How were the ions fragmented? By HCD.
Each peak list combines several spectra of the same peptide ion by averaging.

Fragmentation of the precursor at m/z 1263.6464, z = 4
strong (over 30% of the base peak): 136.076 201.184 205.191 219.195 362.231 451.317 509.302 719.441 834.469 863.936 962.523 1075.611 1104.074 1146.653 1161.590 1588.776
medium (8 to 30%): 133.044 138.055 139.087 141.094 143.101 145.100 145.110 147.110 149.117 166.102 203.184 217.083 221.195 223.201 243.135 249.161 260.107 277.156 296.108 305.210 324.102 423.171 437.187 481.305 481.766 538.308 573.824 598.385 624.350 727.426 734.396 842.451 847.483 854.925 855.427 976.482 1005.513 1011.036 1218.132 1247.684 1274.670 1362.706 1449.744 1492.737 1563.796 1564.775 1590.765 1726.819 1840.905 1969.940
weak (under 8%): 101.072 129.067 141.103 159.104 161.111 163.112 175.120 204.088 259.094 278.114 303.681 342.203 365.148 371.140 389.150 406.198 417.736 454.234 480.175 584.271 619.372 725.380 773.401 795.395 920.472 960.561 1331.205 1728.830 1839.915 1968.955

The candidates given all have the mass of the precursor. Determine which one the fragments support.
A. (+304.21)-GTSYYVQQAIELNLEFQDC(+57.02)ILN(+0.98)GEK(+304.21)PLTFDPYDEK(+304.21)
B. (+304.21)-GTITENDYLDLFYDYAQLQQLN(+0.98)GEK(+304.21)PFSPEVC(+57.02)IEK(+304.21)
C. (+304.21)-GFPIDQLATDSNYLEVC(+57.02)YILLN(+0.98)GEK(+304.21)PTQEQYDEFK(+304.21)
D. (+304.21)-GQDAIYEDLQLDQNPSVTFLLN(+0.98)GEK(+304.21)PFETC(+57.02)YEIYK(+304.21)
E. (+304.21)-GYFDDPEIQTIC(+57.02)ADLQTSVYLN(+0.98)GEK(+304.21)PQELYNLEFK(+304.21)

C

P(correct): 0.99
Assigned peaks:
- b2, 509.30
- b7, 1075.61
- b8, 1146.65
- b6, 962.52
- Y immonium, 136.08
- y1, 451.32
- y14 2+, 1161.59
- b5, 834.47
- b4, 719.44
- y13 2+, 1104.07
- y10, 1588.78
- b1, 362.23
- tag ion, 305.21
- internal C(+57.02)Y, 324.10
- y3, 727.43
- internal C(+57.02)YI, 437.19
- y15 2+, 1218.13
- y2, 598.39
- a2, 481.31
- b9, 1247.68
- b10, 1362.71
- y16 2+, 1274.67
- internal YL-CO, 249.16
- b12, 1563.80
- internal C(+57.02)Y-CO, 296.11
- internal N(+0.98)GEK(+304.21), 734.40
- b12 isotope, 1564.78
- y11 2+, 1011.04
- C(cam) immonium, 133.04
- internal YL, 277.16
- internal LE, 243.14
- y19 2+, 1492.74
- b13, 1726.82
- y4, 842.45
- internal TD, 217.08
- y5, 1005.51
- b15 isotope, 1969.94
- internal VC(+57.02), 260.11
- internal VC(+57.02)Y, 423.17
- b11, 1449.74
- b14 isotope, 1840.91
- internal EVC(+57.02), 389.15
- internal YLE, 406.20
- y17 2+, 1331.21
- b14, 1839.92
- internal GEK(+304.21), 619.37
- b15, 1968.96
- Q immonium, 101.07
- internal DSNY, 480.18
- internal PIDQ, 454.23
- internal PTQEQ, 584.27
- internal SNY, 365.15
- internal NY, 278.11
- internal LEV, 342.20
- internal EVC(+57.02)-H2O, 371.14